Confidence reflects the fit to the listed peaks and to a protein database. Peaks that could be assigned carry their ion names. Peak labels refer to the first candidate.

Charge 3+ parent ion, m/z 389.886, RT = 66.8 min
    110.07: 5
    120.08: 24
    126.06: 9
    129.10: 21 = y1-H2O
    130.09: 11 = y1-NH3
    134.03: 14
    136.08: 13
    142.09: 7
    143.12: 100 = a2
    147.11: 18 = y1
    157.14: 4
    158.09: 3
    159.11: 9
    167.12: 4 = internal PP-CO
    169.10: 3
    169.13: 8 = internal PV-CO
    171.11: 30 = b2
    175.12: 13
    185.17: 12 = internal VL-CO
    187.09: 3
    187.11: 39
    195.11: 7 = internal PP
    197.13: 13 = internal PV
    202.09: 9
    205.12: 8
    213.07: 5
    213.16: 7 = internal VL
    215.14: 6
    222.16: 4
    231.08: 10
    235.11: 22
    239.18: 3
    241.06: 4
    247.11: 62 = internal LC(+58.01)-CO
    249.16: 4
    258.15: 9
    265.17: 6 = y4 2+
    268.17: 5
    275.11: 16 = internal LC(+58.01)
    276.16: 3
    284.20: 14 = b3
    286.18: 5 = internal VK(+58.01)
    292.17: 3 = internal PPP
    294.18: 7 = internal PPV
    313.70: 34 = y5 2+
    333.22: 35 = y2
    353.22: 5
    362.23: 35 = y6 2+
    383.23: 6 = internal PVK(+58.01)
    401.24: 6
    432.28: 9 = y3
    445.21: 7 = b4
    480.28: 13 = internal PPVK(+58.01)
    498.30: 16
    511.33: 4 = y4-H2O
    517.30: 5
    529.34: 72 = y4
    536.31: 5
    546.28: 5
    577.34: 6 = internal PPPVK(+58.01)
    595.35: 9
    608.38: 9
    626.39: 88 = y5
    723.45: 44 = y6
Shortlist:
1. AVLC(+58.01)PPPVK(+58.01)K | 75%
Precursor neutral mass: 1166.636 Da

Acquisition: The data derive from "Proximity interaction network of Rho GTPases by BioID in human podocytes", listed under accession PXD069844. Organism(s): Homo sapiens. Doxycycline-induced BirA-Rho GTPase, 50 uM biotin 16 h, RIPA lysis, streptavidin pulldown, gel stacking band, trypsin digestion, nanoLC 3 h gradient, Orbitrap Fusion HCD, Mascot search. enzyme=trypsin. Data acquired on Orbitrap Fusion.